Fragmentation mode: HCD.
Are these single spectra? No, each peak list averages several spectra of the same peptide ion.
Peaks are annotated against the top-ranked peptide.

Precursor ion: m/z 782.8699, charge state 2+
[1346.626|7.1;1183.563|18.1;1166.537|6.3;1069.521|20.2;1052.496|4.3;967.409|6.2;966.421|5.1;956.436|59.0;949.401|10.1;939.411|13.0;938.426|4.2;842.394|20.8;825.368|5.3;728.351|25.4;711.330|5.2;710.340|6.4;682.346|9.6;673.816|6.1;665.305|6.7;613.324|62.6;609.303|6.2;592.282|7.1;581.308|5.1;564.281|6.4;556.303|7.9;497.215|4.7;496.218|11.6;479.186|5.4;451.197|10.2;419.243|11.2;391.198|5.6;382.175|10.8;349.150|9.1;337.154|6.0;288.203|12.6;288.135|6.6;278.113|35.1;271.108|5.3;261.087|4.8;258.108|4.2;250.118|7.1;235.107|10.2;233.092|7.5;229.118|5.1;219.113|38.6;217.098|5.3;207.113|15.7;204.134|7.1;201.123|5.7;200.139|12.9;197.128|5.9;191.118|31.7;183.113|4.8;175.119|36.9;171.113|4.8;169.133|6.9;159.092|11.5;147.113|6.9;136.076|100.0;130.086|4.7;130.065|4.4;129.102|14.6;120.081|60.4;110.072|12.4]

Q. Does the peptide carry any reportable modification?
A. Reportable modification: yes; deamidation on N8.

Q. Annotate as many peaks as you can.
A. Imm-Y at 136.076 | y5 at 613.324 | Imm-F at 120.081 | y8 at 956.436 | b2 at 219.113 | y1 at 175.119 | int. YN at 278.113 | a2 at 191.118 | y6 at 728.351 | y7 at 842.394 | y9 at 1069.521 | y10 at 1183.563 | int. AY-28 at 207.113 | y8-17 at 939.411 | y2 at 288.203 | Imm-H at 110.072 | b4 at 496.218 | y3 at 419.243 | b3 at 382.175 | int. AY at 235.107 | int. AYN at 349.150 | y4 at 556.303 | int. YN-28 at 250.118 | y11 at 1346.626 | y10^2 at 592.282 | y11-17^2 at 665.305 | y10-17 at 1166.537 | b5 at 609.303 | y11^2 at 673.816 | int. YNI at 391.198 | y7-17 at 825.368 | y6-17 at 711.330 | a5 at 581.308 | b4 M+1 at 497.215 | y9-17 at 1052.496

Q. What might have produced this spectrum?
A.
1. FAYNINNN[Deamidated]GHMLR, very high

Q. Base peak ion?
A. For m/z 136.076, the assignment is Imm-Y: the immonium ion of tyrosine.

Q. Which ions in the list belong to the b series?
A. b2, b3, b4 and b5.

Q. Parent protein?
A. Maltoporin (lamB, P02943), residues 284 to 296.